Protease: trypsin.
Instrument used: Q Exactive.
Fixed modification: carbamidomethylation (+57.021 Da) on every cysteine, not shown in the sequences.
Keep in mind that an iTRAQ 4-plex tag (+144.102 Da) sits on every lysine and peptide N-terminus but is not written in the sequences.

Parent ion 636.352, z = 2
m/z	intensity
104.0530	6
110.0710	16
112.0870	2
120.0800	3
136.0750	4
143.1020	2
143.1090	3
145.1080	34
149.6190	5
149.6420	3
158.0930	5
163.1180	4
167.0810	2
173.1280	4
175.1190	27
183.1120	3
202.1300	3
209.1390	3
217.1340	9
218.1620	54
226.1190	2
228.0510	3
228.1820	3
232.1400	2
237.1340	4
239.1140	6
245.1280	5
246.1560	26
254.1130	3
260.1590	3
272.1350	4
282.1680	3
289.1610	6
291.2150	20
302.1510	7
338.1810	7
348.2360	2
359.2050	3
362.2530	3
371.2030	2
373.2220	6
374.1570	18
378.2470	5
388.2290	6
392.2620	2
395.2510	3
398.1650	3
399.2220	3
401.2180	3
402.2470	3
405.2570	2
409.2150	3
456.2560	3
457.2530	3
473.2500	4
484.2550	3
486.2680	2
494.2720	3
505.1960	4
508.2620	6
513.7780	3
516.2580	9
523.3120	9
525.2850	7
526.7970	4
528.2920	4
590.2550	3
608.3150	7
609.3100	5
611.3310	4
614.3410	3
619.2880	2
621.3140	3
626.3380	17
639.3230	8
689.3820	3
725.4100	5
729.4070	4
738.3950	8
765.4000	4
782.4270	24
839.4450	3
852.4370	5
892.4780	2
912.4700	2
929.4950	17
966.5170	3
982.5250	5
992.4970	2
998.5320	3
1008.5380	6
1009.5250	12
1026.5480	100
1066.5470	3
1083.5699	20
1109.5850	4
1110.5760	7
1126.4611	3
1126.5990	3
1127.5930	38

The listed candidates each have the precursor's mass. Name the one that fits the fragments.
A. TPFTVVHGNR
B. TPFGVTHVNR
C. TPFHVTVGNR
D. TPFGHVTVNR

B
Totals of matched b and y ions: 7 for A, 11 for B, 7 for C and 9 for D.

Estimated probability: 0.99
What each peak is: 175.12 = y1, 289.16 = y2, 388.23 = y3, 525.29 = y4, 626.34 = y5, 725.41 = y6, 782.43 = y7, 929.50 = y8, 1026.55 = y9, 513.78 = y9^2, 246.16 = b1, 158.09 = y1-17, 272.14 = y2-17, 371.20 = y3-17, 508.26 = y4-17, 609.31 = y5-17, 765.40 = y7-17, 912.47 = y8-17, 1008.54 = y9-18, 1009.53 = y9-17, 729.41 = b6-18, 218.16 = a1, 209.14 = internal-HV-28, 217.13 = internal-PF-28, 237.13 = internal-HV, 239.11 = internal-TH, 245.13 = internal-PF, 302.15 = internal-PFG, 338.18 = internal-VTH, 401.22 = internal-PFGV, 639.32 = internal-PFGVTH, 110.07 = immonium H, 112.09 = immonium R-17, 120.08 = immonium F, 145.11 = cleaved tag